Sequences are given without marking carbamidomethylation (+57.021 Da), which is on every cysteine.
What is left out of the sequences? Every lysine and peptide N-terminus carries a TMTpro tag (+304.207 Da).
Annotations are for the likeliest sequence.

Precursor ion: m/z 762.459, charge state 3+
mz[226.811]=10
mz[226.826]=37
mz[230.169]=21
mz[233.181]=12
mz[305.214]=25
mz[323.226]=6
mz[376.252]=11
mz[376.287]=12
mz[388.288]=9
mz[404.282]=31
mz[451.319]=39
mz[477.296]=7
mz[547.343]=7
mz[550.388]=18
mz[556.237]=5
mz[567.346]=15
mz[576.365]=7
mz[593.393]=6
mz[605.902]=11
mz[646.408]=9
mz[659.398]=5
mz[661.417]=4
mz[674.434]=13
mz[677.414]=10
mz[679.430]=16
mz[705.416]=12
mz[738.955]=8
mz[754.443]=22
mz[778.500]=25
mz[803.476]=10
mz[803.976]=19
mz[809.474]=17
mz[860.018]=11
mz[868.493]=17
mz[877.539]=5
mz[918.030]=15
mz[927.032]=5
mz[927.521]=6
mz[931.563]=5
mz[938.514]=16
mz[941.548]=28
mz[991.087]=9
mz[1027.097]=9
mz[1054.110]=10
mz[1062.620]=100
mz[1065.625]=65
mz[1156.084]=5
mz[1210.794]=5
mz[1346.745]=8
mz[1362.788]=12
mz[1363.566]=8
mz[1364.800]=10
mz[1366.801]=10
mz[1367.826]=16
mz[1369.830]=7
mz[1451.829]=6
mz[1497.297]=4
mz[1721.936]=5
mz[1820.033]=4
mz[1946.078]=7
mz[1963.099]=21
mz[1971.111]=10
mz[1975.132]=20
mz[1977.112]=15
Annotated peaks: y1 +K at 451.319, y2 +V at 550.388, y3 +E at 679.430, y4 +V at 778.500, y5 +K at 1210.794, y5++ at 605.902, y6++ +H at 674.434, y7++ +E at 738.955, y8++ +E at 803.476, y9++ +L at 860.018, y10++ +Y at 941.548, b1 +V at 404.282, b2 +Y at 567.346, b4 +LE at 809.474, b5 +E at 938.514, b7++ +HK at 754.443, b8++ +V at 803.976, b9++ +E at 868.493, b10++ +V at 918.030, y3-H2O at 661.417, a1 at 376.287, cleaved tag at 305.214
Hits:
#1 VYLEEHKVEVK, probability 99%
Mods: only the fixed ones
Matched intensity: 41%
Bonds covered: 10 of 10
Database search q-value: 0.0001
Neutral mass: 2284.355 Da
Order not shown by the fragments: none

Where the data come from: Enzyme: trypsin. What were the spectra measured on? Orbitrap Fusion Lumos.